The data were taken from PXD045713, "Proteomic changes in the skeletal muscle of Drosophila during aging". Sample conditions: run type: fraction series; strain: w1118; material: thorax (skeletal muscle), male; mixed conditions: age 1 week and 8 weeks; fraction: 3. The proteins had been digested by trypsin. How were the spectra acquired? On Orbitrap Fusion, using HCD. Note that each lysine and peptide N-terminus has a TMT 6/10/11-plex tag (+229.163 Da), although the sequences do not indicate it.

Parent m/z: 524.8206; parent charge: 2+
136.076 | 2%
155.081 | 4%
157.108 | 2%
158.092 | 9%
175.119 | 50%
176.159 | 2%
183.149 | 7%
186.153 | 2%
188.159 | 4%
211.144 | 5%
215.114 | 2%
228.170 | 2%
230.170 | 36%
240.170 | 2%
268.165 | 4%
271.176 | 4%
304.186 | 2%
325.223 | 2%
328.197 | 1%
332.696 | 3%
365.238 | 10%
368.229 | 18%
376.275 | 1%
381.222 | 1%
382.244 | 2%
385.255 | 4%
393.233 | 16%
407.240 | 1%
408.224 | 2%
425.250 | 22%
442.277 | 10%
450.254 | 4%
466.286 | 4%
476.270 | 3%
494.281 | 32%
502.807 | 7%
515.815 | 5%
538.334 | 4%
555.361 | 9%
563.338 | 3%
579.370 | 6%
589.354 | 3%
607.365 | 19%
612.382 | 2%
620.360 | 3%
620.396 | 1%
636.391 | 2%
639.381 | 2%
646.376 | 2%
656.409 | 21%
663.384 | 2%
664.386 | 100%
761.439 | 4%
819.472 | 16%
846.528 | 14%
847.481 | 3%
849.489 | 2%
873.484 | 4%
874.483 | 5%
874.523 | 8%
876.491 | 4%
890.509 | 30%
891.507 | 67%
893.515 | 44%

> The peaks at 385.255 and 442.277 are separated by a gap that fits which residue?
The interval measures 57.022 and matches glycine (G), residue mass 57.021.

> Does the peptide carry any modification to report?
No modifications to list.

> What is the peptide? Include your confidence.
YTLGPLR, 0.99

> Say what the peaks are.
136.076 (immonium Y), 155.081 (int(GP)), 157.108 (y1-H2O), 158.092 (y1-NH3), 175.119 (y1), 183.149 (int(PL-CO)), 211.144 (int(PL)), 230.170 (whole tag), 268.165 (int(LGP)), 271.176 (y2-NH3), 365.238 (a1), 368.229 (y3-NH3), 385.255 (y3), 393.233 (b1), 425.250 (y4-NH3), 442.277 (y4), 466.286 (a2), 476.270 (b2-H2O), 494.281 (b2), 515.815 (precursor-H2O(2+)), 538.334 (y5-NH3), 555.361 (y5), 579.370 (a3), 589.354 (b3-H2O), 607.365 (b3), 636.391 (a4), 639.381 (y6-NH3), 646.376 (b4-H2O), 656.409 (y6), 664.386 (b4), 761.439 (b5), 846.528 (a6), 874.523 (b6)

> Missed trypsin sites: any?
The peptide contains none.

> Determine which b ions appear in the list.
b1, b2, b3, b4, b5 and b6.

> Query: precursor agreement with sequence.
A theoretical m/z of 524.8213 puts the error at -1.3 ppm.